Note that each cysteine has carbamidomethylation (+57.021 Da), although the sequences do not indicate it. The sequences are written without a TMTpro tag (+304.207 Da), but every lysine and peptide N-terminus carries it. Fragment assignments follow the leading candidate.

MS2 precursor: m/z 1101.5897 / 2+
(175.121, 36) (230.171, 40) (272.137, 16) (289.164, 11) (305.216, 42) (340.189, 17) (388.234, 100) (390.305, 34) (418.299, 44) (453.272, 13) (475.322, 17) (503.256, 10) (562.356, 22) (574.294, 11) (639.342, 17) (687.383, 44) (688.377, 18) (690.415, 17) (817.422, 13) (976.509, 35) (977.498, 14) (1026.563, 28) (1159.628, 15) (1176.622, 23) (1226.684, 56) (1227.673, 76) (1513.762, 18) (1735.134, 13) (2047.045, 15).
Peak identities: 175.12 y1 +R, 289.16 y2 +N, 388.23 y3 +V, 503.26 y4 +D, 574.29 y5 +A, 687.38 y6 +L, 1026.56 y9 +PLE, 1226.68 y11 +LS, 418.30 b1 +L, 475.32 b2 +G, 562.36 b3 +S, 690.42 b4 +Q, 976.51 b8, 1176.62 b10 +LS, 272.14 y2-NH3, 390.31 a1, 340.19 int(PLE), 453.27 int(PLEL), 639.34 int(PLELAD), 305.22 whole tag
Best hit: LGSQGGGDLSPLELADVNR [99%]
PTMs: only the fixed ones | Elemental formula: C87[13C]7H157N25[15N]2O33 | Calculated mass: 2201.1613 Da | Cleavages seen: 12 of 18 | Protein's organism: Mus musculus | Order taken from the database: G5-D8, L9-S10, P11-E13

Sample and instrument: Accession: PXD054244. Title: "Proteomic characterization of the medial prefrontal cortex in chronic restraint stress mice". The sample originates from Mus musculus. Sample conditions: material: medial prefrontal cortex. The protease here was trypsin. Acquisition was done on Orbitrap Fusion Lumos.